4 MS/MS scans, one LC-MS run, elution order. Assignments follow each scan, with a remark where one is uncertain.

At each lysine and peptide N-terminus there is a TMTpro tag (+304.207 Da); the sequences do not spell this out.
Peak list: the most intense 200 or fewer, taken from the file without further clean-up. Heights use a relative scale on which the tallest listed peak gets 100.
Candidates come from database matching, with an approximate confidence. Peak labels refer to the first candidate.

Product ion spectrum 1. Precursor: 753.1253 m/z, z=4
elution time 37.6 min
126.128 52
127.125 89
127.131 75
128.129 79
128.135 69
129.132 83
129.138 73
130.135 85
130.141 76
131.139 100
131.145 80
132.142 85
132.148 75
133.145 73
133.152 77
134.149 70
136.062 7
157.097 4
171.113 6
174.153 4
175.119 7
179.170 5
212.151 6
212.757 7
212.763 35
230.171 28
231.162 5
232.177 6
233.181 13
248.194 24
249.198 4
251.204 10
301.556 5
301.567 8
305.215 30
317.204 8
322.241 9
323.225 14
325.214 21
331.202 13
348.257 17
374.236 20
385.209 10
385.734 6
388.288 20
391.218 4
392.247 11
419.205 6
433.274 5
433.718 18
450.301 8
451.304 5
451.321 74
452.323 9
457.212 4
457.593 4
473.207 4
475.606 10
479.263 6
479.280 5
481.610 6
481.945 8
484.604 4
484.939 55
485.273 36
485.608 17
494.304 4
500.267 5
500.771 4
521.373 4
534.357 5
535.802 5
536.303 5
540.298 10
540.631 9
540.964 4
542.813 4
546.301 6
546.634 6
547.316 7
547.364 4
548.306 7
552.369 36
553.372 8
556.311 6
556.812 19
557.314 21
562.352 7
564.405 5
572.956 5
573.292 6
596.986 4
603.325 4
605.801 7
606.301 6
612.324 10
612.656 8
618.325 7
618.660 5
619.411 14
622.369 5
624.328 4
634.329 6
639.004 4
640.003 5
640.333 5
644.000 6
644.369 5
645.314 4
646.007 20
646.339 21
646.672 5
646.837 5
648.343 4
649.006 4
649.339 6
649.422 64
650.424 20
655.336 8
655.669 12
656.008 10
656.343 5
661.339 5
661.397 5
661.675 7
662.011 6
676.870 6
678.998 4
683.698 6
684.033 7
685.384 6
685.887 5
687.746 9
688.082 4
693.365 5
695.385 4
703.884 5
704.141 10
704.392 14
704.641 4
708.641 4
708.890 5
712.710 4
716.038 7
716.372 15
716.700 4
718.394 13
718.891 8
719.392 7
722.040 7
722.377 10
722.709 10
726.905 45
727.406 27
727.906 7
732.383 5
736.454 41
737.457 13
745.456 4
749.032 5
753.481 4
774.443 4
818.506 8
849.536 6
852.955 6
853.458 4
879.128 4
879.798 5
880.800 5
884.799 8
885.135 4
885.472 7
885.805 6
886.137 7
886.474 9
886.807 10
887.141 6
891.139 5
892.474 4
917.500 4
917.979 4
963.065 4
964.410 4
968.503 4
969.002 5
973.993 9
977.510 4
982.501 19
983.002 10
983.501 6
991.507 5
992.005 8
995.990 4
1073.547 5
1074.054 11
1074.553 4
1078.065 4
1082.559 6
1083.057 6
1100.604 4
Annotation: 126.128 reporter, 127.125 reporter, 127.131 reporter, 128.129 reporter, 128.135 reporter, 129.132 reporter, 129.138 reporter, 130.135 reporter, 130.141 reporter, 131.139 reporter, 131.145 reporter, 132.142 reporter, 132.148 reporter, 133.145 reporter, 133.152 reporter, 134.149 reporter, 231.162 b1²⁺, 305.215 tag ion, 325.214 y3²⁺, 331.202 b3²⁺, 391.218 b4-NH3²⁺, 451.321 y1, 452.323 y1 iso1, 500.267 b7²⁺, 500.771 b7²⁺ iso1, 534.357 y2-H2O, 552.369 y2, 553.372 y2 iso1, 556.812 b8²⁺, 557.314 b8²⁺ iso1, 644.369 b3-NH3, 649.422 y3, 650.424 y3 iso1, 661.397 b3, 676.870 b10-NH3²⁺, 685.384 b10²⁺, 685.887 b10²⁺ iso1, 726.905 b11-H3PO4²⁺, 727.406 b11-H3PO4²⁺ iso1, 727.906 b11-H3PO4²⁺ iso2, 736.454 y4, 737.457 y4 iso1, 849.536 y5, 982.501 b7-NH3, 983.501 b7-NH3 iso1
Top candidate: RAEHGSGLTRT(ph)PSS(ph)EEISPTK selected as M+1
Match probability: 45%
Alternatives: RAEHGSGLTRT(ph)PS(ph)SEEISPTK selected as M+1 (45%)
From protein: RalA-binding protein 1 (Ralbp1, Q62172)

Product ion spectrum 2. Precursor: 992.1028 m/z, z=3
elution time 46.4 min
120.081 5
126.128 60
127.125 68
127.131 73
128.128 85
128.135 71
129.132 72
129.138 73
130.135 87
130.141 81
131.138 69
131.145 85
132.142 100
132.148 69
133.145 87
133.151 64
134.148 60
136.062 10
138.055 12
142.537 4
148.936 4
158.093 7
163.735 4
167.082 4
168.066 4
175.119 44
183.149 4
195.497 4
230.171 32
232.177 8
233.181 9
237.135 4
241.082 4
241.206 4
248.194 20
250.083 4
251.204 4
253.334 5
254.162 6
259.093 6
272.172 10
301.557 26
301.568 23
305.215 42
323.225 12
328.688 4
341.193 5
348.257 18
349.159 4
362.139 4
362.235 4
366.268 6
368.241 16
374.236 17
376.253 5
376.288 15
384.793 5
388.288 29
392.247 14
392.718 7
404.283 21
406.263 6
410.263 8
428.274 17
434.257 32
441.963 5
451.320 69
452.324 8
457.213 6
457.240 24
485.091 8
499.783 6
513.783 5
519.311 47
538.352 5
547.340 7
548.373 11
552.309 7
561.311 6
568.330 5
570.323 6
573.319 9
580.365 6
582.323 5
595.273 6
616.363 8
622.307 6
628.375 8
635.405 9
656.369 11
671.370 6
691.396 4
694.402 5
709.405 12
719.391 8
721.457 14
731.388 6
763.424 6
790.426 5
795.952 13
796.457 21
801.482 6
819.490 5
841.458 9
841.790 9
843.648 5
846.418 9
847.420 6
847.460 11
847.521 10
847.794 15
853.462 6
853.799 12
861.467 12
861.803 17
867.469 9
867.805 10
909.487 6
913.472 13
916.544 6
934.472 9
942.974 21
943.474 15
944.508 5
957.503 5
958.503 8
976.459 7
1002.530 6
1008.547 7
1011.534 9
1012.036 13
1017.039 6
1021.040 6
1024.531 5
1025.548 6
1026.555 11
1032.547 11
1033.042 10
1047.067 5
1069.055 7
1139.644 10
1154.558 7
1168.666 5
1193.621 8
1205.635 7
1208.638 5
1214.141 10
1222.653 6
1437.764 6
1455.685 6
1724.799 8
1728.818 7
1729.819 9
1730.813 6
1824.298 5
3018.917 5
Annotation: 126.128 reporter, 127.125 reporter, 127.131 reporter, 128.128 reporter, 128.135 reporter, 129.132 reporter, 129.138 reporter, 130.135 reporter, 130.141 reporter, 131.138 reporter, 131.145 reporter, 132.142 reporter, 132.148 reporter, 133.145 reporter, 133.151 reporter, 134.148 reporter, 158.093 y1-NH3, 175.119 y1, 305.215 tag ion, 328.688 b3²⁺, 376.288 a1, 392.718 b5²⁺, 404.283 b1, 410.263 y3-H2O, 428.274 y3, 457.240 b6²⁺, 513.783 b7²⁺, 519.311 b2, 568.330 y5-H3PO4, 570.323 b8²⁺, 595.273 y4, 628.375 a3, 656.369 b3, 719.391 b11-H3PO4²⁺, 913.472 b6, 1008.547 b7-H2O, 1026.555 b7, 1139.644 b8, 1437.764 b11-H3PO4
Top candidate: VDHGAEIITQS(ph)PS(ph)RS(ph)SVAS(ph)PRR
Match probability: 30%
Alternatives: VDHGAEIITQS(ph)PS(ph)RSS(ph)VAS(ph)PRR (25%); VDHGAEIITQS(ph)PSRS(ph)S(ph)VAS(ph)PRR (25%); VDHGAEIIT(ph)QSPS(ph)RS(ph)SVAS(ph)PRR (5%); other (15%)

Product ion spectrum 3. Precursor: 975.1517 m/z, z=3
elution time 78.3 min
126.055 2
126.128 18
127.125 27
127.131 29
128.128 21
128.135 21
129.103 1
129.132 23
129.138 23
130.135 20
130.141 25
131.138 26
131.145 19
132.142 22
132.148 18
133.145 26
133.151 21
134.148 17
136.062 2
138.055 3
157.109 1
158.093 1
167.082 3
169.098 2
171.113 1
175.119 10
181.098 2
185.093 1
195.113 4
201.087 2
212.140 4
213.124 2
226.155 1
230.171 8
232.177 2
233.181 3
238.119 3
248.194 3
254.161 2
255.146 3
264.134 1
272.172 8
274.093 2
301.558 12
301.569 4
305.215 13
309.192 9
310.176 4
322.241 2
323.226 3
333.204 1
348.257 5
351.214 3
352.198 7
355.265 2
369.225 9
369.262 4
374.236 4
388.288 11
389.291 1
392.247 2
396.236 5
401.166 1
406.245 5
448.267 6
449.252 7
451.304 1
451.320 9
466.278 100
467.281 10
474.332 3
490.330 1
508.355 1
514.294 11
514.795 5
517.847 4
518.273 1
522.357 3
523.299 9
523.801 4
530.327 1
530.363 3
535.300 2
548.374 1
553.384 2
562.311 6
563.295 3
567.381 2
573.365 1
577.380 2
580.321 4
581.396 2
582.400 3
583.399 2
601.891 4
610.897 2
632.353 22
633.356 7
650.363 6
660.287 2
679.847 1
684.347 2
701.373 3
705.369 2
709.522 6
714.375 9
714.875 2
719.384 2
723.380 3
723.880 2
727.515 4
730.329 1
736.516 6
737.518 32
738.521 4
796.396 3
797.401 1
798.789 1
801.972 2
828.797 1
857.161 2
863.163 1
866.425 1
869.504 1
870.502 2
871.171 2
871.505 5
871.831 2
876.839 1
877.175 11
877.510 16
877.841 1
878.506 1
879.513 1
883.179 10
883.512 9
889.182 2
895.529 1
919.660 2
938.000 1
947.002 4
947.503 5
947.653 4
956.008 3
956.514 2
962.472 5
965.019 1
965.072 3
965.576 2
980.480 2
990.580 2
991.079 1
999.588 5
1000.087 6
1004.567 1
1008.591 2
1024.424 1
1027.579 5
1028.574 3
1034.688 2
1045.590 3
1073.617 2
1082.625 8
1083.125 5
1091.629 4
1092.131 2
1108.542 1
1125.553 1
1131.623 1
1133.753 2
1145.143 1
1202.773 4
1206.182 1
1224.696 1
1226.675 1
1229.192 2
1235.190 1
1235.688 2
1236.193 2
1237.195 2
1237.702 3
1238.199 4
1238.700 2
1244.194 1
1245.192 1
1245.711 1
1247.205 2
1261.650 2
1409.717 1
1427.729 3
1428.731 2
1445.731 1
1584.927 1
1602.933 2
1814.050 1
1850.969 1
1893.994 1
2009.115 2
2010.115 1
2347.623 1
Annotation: 126.128 reporter, 127.125 reporter, 127.131 reporter, 128.128 reporter, 128.135 reporter, 129.132 reporter, 129.138 reporter, 130.135 reporter, 130.141 reporter, 131.138 reporter, 131.145 reporter, 132.142 reporter, 132.148 reporter, 133.145 reporter, 133.151 reporter, 134.148 reporter, 157.109 y1-H2O, 158.093 y1-NH3, 167.082 int(PS-H2O), 171.113 int(GL), 175.119 y1, 185.093 int(PS), 195.113 int(PP), 254.161 y2-H2O, 255.146 y2-NH3, 272.172 y2, 305.215 tag ion, 351.214 y3-H2O, 352.198 y3-NH3, 369.225 y3, 369.262 b1²⁺, 448.267 y4-H2O, 449.252 y4-NH3, 466.278 y4, 467.281 y4 iso1, 474.332 b3²⁺, 517.847 b4²⁺, 523.299 y10-H3PO4²⁺, 523.801 y10-H3PO4²⁺ iso1, 535.300 y5-H3PO4, 567.381 b5²⁺, 601.891 b6-H3PO4²⁺, 632.353 y6-H3PO4, 633.356 y6-H3PO4 iso1, 709.522 a1, 719.384 y7-H3PO4, 730.329 y6, 737.518 b1, 738.521 b1 iso1, 919.660 a3, 947.653 b3, 1034.688 b4, 1045.590 y10-H3PO4, 1125.553 y10-H2O, 1133.753 b5, 1202.773 b6-H3PO4, 2009.115 b13-H3PO4, 2010.115 b13-H3PO4 iso1
Top candidate: KPLSVS(ph)PST(ph)DGLRSPS(ph)PPPR
Match probability: 30%
Alternatives: KPLSVS(ph)PS(ph)TDGLRSPS(ph)PPPR (30%); KPLSVS(ph)PST(ph)DGLRS(ph)PSPPPR (10%); KPLSVS(ph)PS(ph)TDGLRS(ph)PSPPPR (10%)

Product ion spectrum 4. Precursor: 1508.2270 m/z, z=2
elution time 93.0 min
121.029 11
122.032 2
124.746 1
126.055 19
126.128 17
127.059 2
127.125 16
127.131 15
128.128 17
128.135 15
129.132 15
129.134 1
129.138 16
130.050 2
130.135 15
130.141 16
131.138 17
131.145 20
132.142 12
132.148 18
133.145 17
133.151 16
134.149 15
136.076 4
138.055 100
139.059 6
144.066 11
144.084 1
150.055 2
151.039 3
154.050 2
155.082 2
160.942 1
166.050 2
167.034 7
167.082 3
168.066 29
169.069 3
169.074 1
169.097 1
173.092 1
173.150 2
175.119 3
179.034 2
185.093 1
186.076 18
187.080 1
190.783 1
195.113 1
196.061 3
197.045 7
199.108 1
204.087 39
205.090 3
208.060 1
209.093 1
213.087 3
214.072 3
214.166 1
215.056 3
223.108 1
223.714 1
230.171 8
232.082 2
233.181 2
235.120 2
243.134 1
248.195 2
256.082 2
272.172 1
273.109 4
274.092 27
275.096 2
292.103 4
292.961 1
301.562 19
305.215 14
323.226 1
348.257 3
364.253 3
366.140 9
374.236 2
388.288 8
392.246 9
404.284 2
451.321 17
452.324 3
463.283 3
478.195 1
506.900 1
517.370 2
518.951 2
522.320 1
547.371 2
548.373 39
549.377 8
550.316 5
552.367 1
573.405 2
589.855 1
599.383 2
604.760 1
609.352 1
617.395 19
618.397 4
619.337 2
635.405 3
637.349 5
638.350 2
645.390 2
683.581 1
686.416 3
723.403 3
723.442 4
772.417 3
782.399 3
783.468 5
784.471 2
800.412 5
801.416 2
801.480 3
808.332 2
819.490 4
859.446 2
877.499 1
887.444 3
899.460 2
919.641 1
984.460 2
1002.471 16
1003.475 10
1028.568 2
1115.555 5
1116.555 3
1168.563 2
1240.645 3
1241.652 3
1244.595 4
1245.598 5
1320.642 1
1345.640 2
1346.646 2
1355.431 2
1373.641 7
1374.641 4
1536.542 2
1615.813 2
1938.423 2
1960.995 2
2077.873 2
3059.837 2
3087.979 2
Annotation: 126.128 reporter, 127.125 reporter, 127.131 reporter, 128.128 reporter, 128.135 reporter, 129.132 reporter, 129.134 reporter, 129.138 reporter, 130.135 reporter, 130.141 reporter, 131.138 reporter, 131.145 reporter, 132.142 reporter, 132.148 reporter, 133.145 reporter, 133.151 reporter, 134.149 reporter, 136.076 Y immonium, 305.215 tag ion, 364.253 a1, 392.246 b1, 451.321 y1, 452.324 y1 iso1, 463.283 b2, 522.320 a3, 548.373 y2, 549.377 y2 iso1, 550.316 b3, 609.352 a4, 617.395 y3-H3PO4, 618.397 y3-H3PO4 iso1, 619.337 b4-H2O, 637.349 b4, 638.350 b4 iso1, 772.417 y13-H3PO4²⁺, 782.399 b5-H2O, 800.412 b5, 801.416 b5 iso1, 801.480 y5-H3PO4, 859.446 a6, 887.444 b6, 899.460 y5, 984.460 b7-H2O, 1002.471 b7, 1003.475 b7 iso1, 1115.555 b8, 1116.555 b8 iso1, 1244.595 b9, 1245.598 b9 iso1, 1345.640 a10, 1346.646 a10 iso1, 1373.641 b10, 1374.641 b10 iso1
Top candidate: SASSYSDIEEIATPDSSAPSS(ph)PK selected as M+1
Match probability: 40%
Alternatives: SASSYSDIEEIAT(ph)PDSSAPSSPK selected as M+1 (20%); SASSYSDIEEIATPDSSAPS(ph)SPK selected as M+1 (15%); SASSYSDIEEIATPDSS(ph)APSSPK selected as M+1 (15%)
From protein: Neuron navigator 1 (Nav1, Q8CH77)

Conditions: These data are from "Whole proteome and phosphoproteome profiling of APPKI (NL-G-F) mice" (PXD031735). Sample source (organism): Mus musculus. Sample conditions: material: brain. Proteins were proteolysed with trypsin. Acquired on Q Exactive HF with HCD.